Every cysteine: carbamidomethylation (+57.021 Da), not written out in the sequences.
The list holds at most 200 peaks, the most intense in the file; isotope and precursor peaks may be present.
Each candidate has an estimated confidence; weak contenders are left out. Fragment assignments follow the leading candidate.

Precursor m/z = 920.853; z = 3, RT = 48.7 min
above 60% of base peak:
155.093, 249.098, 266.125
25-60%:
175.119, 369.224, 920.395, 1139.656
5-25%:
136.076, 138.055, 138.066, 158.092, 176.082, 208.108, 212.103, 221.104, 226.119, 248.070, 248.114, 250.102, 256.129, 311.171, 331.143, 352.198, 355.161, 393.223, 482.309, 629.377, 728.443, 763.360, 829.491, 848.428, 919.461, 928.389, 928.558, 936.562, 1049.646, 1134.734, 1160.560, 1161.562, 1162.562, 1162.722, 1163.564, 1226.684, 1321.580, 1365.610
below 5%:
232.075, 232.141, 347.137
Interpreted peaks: 158.092 [y1-NH3]; 175.119 [y1]; 311.171 [internal PNV]; 352.198 [y3-NH3]; 369.224 [y3]; 482.309 [y4]; 629.377 [y5]; 728.443 [y6]; 829.491 [y7]; 928.558 [y8]; 936.562 [b8]; 1049.646 [b9]; 1134.734 [a10]; 1139.656 [y10]; 1162.722 [b10]; 1226.684 [y11]
ID: KVEVRPQVLIQDESPNVTVFIPPR 99%
Elemental formula: C125H206N34O36 | Calculated monoisotopic mass: 2759.5334 Da | Share of listed intensity explained: 32% | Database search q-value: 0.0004 | Protein's organism: Equus caballus | Measured neutral mass: 2759.537 Da | Stretches of unproven order: K1-V8, Q11-E13, P15-N16

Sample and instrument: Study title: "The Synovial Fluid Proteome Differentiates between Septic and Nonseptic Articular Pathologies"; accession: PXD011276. Organism(s): Equus caballus. Experimental condition: material: synovial fluid; health: healthy; collection: post mortem, abattoir; extract: ProteoMiner low-abundance protein enrichment, on-bead tryptic digest. Digestion: trypsin. The instrument was Q Exactive.